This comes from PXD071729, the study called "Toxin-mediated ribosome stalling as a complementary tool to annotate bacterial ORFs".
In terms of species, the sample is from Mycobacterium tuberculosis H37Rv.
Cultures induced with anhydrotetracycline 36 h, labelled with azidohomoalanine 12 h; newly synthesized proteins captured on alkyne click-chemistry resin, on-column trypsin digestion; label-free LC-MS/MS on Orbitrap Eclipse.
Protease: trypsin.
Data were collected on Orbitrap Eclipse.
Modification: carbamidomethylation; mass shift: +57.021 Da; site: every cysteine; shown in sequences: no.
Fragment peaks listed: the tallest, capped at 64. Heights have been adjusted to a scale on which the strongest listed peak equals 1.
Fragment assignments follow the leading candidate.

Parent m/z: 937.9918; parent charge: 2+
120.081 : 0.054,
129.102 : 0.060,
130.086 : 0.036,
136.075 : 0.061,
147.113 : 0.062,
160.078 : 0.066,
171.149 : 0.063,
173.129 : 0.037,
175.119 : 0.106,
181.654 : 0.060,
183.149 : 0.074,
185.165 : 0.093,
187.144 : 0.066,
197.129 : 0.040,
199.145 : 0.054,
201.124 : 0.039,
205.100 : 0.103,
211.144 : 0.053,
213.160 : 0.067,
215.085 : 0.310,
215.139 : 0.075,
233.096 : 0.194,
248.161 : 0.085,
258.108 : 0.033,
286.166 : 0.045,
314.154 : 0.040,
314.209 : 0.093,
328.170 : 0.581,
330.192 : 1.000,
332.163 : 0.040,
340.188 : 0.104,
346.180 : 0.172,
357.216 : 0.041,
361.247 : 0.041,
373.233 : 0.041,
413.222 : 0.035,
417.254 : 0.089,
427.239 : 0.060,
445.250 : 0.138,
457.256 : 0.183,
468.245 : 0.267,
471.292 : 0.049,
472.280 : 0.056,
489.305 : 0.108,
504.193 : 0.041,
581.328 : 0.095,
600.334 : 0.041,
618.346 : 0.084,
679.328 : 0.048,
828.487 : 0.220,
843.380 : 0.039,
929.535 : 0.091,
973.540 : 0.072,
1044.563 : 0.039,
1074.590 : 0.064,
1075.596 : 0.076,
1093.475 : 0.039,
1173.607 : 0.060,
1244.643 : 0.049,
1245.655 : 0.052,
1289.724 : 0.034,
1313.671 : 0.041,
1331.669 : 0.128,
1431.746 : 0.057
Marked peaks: y1-H2O+ (129.102), y1-NH3+ (130.086), y1+ (147.113), internal VV-CO (171.149), internal PL-CO (183.149), internal IV-CO (185.165), internal TI-CO (187.144), internal TI-H2O (197.129), internal VV (199.145), a2+ (205.100), internal PL (211.144), internal IV (213.160), b2-H2O+ (215.085), internal TI (215.139), b2+ (233.096), y2+ (248.161), internal EQ (258.108), internal TIV (314.209), b3-H2O+ (328.170), internal PLE (340.188), b3+ (346.180), internal VVSA (357.216), y3+ (361.247), a4+ (417.254), b4-H2O+ (427.239), b4+ (445.250), internal PLEQ (468.245), y4-H2O+ (471.292), y4-NH3+ (472.280), y4+ (489.305), internal PLEQI (581.328), y5-H2O+ (600.334), y5+ (618.346), y7+ (828.487), y8+ (929.535), y9+ (1044.563), y10+ (1173.607), y11+ (1244.643), y11+ iso1 (1245.655), y12-H2O+ (1313.671), y12+ (1331.669)
Candidate: MTIVVSAEDTPLEQITK
How sure: 99%
Mods: none; Precursor error: -0.9 ppm; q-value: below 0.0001; Protein: Putative acetolactate synthase small subunit (ilvH, P9WKJ3); Protein's organism: Mycobacterium tuberculosis; Neutral mass: 1873.969 Da